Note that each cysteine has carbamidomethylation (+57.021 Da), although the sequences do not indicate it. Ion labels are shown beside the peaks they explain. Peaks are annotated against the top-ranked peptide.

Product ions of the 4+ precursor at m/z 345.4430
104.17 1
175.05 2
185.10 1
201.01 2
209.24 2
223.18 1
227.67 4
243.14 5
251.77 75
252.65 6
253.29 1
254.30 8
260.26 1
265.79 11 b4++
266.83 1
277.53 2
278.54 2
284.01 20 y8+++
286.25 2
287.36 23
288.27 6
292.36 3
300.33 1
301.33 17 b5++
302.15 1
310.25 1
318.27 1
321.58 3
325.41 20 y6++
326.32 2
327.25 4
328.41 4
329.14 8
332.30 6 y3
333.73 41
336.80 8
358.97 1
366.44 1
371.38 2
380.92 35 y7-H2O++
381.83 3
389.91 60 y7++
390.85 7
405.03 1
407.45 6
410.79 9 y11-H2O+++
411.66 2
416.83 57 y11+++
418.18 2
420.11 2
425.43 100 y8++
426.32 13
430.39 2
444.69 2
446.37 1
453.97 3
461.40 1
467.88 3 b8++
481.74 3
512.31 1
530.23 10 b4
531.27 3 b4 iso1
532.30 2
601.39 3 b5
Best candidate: MREIAEGFLGKK
Estimated probability: 99%
Theoretical neutral mass: 1377.7439 Da
Bond coverage: 6 of 11
Precursor neutral mass: 1377.743 Da
Residues the ladder does not order: R2-I4, G7-F8, G10-K12

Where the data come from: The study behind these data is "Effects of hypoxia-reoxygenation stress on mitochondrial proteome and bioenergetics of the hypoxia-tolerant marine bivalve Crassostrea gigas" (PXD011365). The sample was sourced from Magallana gigas. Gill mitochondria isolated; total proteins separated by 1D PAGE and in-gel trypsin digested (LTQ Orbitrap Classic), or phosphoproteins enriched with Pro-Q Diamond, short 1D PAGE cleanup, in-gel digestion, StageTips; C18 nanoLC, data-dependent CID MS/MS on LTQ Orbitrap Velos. Experimental condition: material: gill mitochondria; extract: phosphoprotein-enriched mitochondrial proteins. Protease used: trypsin. Fragment tolerance: 0.5 m/z.